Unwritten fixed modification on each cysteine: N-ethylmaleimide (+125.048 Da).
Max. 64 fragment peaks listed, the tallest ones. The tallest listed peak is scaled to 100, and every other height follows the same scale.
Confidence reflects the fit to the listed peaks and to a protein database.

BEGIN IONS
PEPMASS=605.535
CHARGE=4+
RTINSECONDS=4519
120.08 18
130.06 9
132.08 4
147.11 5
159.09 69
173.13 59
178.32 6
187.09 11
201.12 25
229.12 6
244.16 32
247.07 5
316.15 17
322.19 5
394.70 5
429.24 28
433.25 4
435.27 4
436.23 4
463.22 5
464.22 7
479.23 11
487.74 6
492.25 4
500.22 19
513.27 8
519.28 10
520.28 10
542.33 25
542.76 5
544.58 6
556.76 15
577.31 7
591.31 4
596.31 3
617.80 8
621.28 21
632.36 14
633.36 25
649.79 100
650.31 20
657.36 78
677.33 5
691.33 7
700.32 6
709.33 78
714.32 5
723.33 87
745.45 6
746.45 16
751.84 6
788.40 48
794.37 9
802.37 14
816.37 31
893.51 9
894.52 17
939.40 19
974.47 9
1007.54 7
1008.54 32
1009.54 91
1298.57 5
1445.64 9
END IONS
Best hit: DRQLHSM(ox)DLEGFWMDIGQPK
Assignment confidence: confident, 99%
Modified residues: oxidation on M7
Molecular formula: C105H159N29O33S2
Explained intensity: 54%
Cleavages seen: 12 of 19
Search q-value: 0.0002
Neutral mass: 2418.111 Da
Assigned peaks:
120.08  imm. F
147.11  y(1)
159.09  imm. W
229.12  internal DL
244.16  y(2)
247.07  internal MD
394.70  y(7)^2
429.24  y(4)
479.23  y(8)-NH3^2
487.74  y(8)^2
500.22  b(8)^2
513.27  b(4)
542.33  y(5)
544.58  b(13)^3
556.76  b(9)^2
621.28  b(10)^2
649.79  b(11)^2
657.36  y(6)
714.32  b(12)-H2O^2
723.33  b(12)^2
788.40  y(7)
816.37  b(13)^2
939.40  b(15)^2
974.47  y(8)
1298.57  b(11)
1445.64  b(12)
Further peaks fit a co-eluting peptide: SIDFILSGEVK [z=2] - b(2) 201.12, b(3) 316.15, b(4) 463.22, y(5) 519.28, y(6) 632.36, y(7) 745.45, y(9) 1007.54

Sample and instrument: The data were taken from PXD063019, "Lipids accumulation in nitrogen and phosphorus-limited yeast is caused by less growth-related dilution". Species listed for the study: Yarrowia lipolytica and Rhodotorula toruloides. Sample conditions: strain: IFO0880; material: cells; method: label-free data-dependent acquisition, Orbitrap Fusion Lumos. Peptides were produced with trypsin as the protease. The technique used to fragment the peptides was HCD.